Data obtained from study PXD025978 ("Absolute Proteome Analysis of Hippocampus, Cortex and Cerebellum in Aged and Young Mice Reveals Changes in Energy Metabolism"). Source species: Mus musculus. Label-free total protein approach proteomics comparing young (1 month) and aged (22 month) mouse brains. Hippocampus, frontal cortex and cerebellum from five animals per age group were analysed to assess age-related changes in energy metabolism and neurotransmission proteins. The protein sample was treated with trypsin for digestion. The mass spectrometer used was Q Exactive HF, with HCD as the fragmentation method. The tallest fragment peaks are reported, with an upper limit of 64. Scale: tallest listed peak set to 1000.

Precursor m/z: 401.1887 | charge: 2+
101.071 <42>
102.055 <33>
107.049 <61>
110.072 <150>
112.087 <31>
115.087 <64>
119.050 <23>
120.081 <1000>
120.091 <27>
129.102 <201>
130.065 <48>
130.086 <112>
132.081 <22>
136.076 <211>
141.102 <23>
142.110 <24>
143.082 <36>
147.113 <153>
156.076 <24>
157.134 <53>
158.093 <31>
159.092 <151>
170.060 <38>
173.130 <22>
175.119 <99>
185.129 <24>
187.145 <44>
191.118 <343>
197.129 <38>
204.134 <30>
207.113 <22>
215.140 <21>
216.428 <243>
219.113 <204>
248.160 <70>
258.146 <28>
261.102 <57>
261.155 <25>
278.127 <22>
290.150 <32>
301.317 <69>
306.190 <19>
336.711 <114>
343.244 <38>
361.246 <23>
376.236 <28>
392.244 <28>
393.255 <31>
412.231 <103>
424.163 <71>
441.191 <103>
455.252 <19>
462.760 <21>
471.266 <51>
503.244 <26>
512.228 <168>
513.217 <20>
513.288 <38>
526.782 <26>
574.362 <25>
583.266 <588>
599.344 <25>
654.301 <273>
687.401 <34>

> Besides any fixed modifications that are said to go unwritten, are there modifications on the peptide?
Modifications to report: none.

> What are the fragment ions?
175.119 y1
278.127 y2
441.191 y3
512.228 y4
583.266 y5
654.301 y6
219.113 b2
290.150 b3
158.093 y1-NH3
261.102 y2-NH3
424.163 y3-NH3
191.118 a2
115.087 AA-CO internal
143.082 AA internal
112.087 imm R-NH3
120.081 imm F
136.076 imm Y

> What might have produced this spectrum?
1) FAAAYCR (confidence 0.99)

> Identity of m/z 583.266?
m/z 583.266 represents y5, namely the last 5 residues (AAYCR), charge 1+.